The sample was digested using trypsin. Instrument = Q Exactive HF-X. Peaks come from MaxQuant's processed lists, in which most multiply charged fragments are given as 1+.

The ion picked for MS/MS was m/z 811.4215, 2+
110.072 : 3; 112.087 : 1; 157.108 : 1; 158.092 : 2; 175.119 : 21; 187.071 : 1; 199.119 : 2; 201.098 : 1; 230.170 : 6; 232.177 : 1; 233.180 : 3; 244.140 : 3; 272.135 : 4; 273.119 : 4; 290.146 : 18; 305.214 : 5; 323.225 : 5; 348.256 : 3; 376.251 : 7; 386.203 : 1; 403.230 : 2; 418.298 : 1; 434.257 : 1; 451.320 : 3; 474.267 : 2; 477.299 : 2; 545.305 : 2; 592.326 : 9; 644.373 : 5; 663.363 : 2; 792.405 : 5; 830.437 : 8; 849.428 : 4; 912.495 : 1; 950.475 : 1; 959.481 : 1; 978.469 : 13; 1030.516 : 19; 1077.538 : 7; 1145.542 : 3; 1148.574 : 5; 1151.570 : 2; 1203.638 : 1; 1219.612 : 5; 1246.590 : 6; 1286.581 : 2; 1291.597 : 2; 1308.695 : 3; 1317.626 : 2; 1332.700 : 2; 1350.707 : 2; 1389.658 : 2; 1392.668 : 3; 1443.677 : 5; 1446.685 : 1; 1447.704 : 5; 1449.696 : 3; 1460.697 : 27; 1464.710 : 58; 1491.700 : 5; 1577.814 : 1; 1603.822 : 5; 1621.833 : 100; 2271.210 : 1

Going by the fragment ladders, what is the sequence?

Precursor record: m/z 811.4215 | charge 2+ | neutral mass 1620.828 Da.

y ions in order from the C-terminus, measured from water plus a proton (19.018):
y1 175.119: +156.101 = R
y2 290.146: +115.027 = perhaps D
y3 403.230: +113.084 = L/I
y4 474.267: +71.037 = A
y5 545.305: +71.038 = A
y6 644.373: +99.068 = V
y(n) 830.437: +186.064 = tentatively W, or A + D, or E + G, order unknown
y(n) 959.481: +129.044 = E
y(n) 1030.516: +71.035 = A
y(n) 1145.542: +115.026 = D
y(n) 1246.590: +101.048 = T
Whole peptide (MH+) minus the last y ion: 375.25 = A with the terminal +304.21

b-ion series, N-terminus onward, starting at 1.007 (a proton):
b1 376.251: +375.244 = A with the terminal +304.21
b2 477.299: +101.048 = T
b3 592.326: +115.027 = D
b4 663.363: +71.037 = A
b5 792.405: +129.042 = E
b6 849.428: +57.023 = G
b7 978.469: +129.041 = E
b8 1077.538: +99.069 = V
b9 1148.574: +71.036 = A
b10 1219.612: +71.038 = A
b11 1332.700: +113.088 = L/I
From the last b ion to the whole peptide (MH+ - H2O): 271.13 = tentatively D + R, order unknown

So far the sequence reads [TMTpro]-ATDAEGEVAAL[115.027 Da]R, with masses in place of the unread parts. Each L may be isoleucine.

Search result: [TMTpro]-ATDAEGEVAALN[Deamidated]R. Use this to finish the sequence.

N[Deamidated] accounts for the 115.027 gap (calc. 115.027).
Calculated mass 1620.828 Da; observed 1620.828 Da.

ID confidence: near certain
Matched peaks: {"112.087": "imm R-NH3", "157.108": "y1-H2O", "158.092": "y1-NH3", "175.119": "y1", "272.135": "y2-H2O", "273.119": "y2-NH3", "290.146": "y2", "305.214": "cleaved tag", "348.256": "a1", "376.251": "b1", "386.203": "y3-NH3", "403.230": "y3", "474.267": "y4", "477.299": "b2", "545.305": "y5", "592.326": "b3", "644.373": "y6", "663.363": "b4", "792.405": "b5", "830.437": "y8", "849.428": "b6", "950.475": "a7", "959.481": "y9", "978.469": "b7", "1030.516": "y10", "1077.538": "b8", "1145.542": "y11", "1148.574": "b9", "1219.612": "b10", "1246.590": "y12", "1332.700": "b11", "1621.833": "prec"}